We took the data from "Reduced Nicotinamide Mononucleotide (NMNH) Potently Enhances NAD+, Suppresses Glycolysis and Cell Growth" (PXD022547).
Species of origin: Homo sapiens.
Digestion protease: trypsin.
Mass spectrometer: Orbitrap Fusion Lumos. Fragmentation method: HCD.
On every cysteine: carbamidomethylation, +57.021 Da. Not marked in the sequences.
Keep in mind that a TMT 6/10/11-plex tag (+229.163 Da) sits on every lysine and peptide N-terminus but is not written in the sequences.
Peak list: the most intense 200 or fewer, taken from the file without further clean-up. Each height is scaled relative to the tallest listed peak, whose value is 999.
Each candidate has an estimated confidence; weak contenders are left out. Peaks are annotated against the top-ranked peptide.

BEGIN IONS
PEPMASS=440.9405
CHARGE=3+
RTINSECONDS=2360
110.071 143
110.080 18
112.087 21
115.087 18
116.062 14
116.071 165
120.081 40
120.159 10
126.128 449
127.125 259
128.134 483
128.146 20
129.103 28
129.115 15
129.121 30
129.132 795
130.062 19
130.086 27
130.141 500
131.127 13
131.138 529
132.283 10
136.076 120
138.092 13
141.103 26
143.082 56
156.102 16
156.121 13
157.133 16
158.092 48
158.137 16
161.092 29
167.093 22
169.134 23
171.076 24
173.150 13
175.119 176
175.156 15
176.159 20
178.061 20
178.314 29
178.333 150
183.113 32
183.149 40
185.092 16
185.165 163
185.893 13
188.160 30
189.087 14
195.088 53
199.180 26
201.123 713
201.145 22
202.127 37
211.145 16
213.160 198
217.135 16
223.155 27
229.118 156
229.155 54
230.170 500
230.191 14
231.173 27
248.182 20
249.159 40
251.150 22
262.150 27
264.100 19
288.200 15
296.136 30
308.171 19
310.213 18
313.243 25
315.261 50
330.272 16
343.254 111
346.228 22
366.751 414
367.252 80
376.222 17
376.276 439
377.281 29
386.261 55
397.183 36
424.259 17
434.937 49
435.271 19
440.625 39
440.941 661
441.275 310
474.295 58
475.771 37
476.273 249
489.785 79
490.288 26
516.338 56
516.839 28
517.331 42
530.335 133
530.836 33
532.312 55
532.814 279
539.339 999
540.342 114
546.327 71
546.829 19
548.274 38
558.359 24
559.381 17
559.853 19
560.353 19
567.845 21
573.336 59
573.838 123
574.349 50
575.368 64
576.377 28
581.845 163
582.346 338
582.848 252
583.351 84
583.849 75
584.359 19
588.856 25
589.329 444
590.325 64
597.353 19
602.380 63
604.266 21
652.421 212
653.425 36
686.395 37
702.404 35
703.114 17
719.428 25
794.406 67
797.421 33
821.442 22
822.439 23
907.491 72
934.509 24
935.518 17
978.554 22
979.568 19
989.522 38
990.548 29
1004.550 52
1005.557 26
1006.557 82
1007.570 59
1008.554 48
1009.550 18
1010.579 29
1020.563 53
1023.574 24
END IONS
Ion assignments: y1 (175.119); y2 (262.150); y3(2+) (310.213); y4(2+) (366.751); y5(2+) (424.259); y6 (978.554); y6(2+) (489.785); b1 (343.254); b2 (474.295); b3 (589.329); b4 (702.404); b5(2+) (530.335); y1-NH3 (158.092); y3-NH3 (602.380); a1 (315.261); parent-H2O(3+) (434.937); parent(3+) (440.941); immonium R-NH3 (112.087); immonium R (129.115); tag ion (230.170); reporter ion (126.128); reporter ion (127.125); reporter ion (128.134); reporter ion (129.132); reporter ion (130.141); reporter ion (131.138); tag ion isotope (231.173); y4(2+) isotope (367.252); parent-H2O(3+) isotope (435.271); parent(3+) isotope (441.275); y6(2+) isotope (490.288); b5(2+) isotope (530.836)
Top hit: LMDIKSR [very high]
Precursor error: -0.3 ppm
Cleavages seen: 6 of 6
Protein match: Keratin, type I cytoskeletal 19 (KRT19, P08727)
Species: Homo sapiens